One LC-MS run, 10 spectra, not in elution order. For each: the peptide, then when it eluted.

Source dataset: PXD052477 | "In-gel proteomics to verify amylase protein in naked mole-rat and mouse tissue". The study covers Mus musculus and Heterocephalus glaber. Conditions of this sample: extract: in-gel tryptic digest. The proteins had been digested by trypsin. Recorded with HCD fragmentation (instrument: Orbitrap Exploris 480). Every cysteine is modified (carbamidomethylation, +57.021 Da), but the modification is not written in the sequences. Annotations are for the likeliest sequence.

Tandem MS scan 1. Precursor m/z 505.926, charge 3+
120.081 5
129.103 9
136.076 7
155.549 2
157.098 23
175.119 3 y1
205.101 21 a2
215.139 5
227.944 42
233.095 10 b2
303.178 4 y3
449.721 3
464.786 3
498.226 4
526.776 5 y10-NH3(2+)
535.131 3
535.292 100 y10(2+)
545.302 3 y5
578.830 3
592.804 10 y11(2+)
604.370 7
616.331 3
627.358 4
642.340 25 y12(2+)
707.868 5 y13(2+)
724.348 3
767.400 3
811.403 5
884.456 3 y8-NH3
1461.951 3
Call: TMVDPAREALEAGR [almost certain]
Retention time: 34.7 min

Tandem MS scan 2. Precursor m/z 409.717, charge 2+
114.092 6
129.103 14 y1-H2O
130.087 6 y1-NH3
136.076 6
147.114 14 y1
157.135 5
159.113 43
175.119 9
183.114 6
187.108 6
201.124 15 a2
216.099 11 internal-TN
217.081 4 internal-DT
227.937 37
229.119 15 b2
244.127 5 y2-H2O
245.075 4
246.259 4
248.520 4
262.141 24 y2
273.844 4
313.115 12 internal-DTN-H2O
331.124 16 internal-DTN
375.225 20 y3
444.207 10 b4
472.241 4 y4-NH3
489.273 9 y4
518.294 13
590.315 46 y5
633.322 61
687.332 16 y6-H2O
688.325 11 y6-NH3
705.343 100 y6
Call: IDTNLDK [almost certain]
Retention time: 18.7 min

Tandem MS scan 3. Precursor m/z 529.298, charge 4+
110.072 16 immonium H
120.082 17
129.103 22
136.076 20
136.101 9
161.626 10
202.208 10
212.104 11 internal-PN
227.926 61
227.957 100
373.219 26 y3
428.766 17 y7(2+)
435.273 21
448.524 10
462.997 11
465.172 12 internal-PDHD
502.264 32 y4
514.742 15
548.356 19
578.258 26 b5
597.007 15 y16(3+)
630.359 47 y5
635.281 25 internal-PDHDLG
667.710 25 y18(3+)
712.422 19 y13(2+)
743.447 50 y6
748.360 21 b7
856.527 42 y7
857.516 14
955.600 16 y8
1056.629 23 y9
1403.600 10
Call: IPDHDLGPNVTVLLKEPTR [almost certain]
Retention time: 42.2 min

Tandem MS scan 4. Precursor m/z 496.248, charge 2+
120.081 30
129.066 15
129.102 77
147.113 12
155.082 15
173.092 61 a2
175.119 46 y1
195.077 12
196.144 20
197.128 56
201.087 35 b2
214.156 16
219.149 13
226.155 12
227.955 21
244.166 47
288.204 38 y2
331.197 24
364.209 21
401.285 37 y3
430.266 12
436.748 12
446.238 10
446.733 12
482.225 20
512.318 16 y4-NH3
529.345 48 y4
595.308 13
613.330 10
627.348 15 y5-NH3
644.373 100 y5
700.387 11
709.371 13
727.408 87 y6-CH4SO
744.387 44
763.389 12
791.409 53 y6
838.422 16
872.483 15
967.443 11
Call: AEM[+15.9949]DQILR [almost certain]
Retention time: 23.1 min

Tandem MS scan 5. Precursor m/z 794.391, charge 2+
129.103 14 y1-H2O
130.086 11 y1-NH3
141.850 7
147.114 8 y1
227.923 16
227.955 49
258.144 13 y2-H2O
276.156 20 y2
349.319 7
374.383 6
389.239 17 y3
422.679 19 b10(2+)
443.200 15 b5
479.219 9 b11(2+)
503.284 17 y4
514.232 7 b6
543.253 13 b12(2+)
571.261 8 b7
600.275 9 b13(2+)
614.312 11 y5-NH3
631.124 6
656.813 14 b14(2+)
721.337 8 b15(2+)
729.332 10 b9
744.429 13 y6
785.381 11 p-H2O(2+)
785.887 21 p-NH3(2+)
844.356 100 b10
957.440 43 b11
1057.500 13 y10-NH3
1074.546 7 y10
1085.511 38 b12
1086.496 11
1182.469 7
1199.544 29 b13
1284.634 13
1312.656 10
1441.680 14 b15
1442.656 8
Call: GGRGDAGSADIQNLEK [almost certain]
Retention time: 23.5 min

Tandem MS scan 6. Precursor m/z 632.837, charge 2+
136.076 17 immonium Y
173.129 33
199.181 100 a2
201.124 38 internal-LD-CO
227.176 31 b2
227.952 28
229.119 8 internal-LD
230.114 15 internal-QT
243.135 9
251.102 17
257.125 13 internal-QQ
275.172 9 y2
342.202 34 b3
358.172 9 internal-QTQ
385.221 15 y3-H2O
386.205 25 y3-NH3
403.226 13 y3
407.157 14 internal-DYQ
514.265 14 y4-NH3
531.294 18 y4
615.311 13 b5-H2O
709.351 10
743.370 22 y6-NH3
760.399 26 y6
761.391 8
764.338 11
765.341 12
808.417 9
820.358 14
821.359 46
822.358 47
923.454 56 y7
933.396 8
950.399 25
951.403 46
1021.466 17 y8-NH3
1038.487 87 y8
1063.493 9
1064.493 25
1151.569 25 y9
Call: ILDYQTQQQK [highly likely]
Retention time: 22.7 min

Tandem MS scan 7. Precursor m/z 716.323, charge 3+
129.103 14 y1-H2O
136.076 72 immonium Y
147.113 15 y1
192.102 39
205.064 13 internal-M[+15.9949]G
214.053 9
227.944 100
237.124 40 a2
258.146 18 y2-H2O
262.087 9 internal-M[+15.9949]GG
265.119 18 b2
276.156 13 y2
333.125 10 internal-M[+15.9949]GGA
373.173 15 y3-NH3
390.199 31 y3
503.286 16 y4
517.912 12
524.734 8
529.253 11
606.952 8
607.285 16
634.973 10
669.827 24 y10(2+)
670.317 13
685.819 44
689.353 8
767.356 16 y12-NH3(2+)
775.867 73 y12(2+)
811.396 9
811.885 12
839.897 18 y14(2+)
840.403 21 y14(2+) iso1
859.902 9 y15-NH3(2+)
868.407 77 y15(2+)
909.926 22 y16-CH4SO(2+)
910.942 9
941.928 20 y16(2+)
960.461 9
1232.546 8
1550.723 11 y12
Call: YTM[+15.9949]GGAPDYDRSQWLNEK [almost certain]
Retention time: 33.6 min

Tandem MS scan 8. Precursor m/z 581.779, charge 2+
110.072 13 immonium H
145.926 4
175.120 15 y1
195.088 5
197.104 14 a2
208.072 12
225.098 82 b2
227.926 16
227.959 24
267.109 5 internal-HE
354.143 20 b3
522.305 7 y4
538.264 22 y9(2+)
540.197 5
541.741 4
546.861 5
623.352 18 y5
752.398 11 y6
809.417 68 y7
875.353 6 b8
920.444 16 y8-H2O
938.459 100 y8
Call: SHEGETAYIR [almost certain]
Retention time: 17.2 min

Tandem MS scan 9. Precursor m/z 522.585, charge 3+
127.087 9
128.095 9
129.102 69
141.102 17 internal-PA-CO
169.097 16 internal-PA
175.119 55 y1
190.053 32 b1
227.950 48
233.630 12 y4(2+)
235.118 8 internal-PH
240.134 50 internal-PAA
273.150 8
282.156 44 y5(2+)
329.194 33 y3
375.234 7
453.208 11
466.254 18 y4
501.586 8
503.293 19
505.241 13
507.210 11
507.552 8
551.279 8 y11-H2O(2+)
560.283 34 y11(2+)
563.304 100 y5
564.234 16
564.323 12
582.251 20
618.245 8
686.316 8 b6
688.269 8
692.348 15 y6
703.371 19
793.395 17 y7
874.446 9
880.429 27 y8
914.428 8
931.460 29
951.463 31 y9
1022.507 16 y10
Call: [+42.0106]-M[+15.9949]EKPAASTEPHGPR [almost certain]
Retention time: 14.5 min

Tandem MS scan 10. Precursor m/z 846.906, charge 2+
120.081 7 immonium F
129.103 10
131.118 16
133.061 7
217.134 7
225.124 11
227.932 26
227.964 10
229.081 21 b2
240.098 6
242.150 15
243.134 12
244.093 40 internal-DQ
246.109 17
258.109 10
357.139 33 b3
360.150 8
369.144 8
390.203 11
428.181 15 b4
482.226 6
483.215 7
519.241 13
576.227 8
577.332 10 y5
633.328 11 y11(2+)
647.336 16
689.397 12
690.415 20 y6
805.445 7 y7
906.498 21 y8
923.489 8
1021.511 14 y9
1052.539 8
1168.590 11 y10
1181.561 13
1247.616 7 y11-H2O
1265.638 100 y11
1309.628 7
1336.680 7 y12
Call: [+42.0106]-ADQAPFDTDISTLTR [almost certain]
Retention time: 46.7 min